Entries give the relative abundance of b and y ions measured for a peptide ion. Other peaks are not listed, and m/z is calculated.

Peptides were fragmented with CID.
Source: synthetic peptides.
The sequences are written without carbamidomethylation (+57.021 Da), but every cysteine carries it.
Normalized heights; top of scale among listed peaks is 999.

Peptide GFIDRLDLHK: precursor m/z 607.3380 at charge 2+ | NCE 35
284.1717(40) y2, 391.2376(90) y6^2+, 397.2558(330) y3, 433.2082(50) b4, 505.2931(20) y8^2+,
512.2827(50) y4, 534.2853(549) b9^2+, 578.8273(340) y9^2+, 589.3093(300) b5, 625.3668(10) y5,
702.3933(50) b6, 781.4679(90) y6, 817.4203(999) b7, 896.4948(30) y7, 930.5043(380) b8,
1009.5789(10) y8, 1067.5632(280) b9

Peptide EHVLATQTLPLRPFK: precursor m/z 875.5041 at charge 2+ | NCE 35
267.1088(48) b2, 366.1772(159) b3, 391.2340(79) y3, 479.2613(48) b4, 486.3055(16) y8^2+,
497.2718(48) b9^2+, 545.7982(63) b10^2+, 547.3351(63) y4, 550.2984(95) b5, 600.8586(32) y10^2+,
602.3402(16) b11^2+, 636.3771(32) y11^2+, 651.3461(79) b6, 680.3908(32) b12^2+, 692.9192(32) y12^2+,
728.9172(79) b13^2+, 742.4534(238) y13^2+, 757.4719(999) y6, 779.4046(190) b7, 802.4514(254) b14^2+,
810.9828(174) y14^2+, 880.4523(16) b8, 971.6036(412) y8, 993.5364(301) b9, 1090.5891(32) b10,
1099.6622(190) y9, 1200.7100(333) y10, 1203.6732(63) b11, 1271.7471(285) y11, 1359.7743(159) b12,
1384.8311(222) y12, 1483.8995(79) y13, 1603.8955(79) b14

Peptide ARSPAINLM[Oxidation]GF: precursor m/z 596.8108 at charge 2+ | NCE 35
223.1077(160) y2, 228.1455(160) b2, 315.1775(186) b3, 370.1431(679) y3, 412.2303(146) b4,
483.2272(932) y4, 485.7606(999) b9^2+, 514.2713(879) b10^2+, 561.2922(27) y10^2+, 710.3542(666) y6,
781.3913(27) y7, 823.4785(559) b8, 878.4440(226) y8, 965.4761(160) y9, 970.5139(373) b9,
1027.5353(107) b10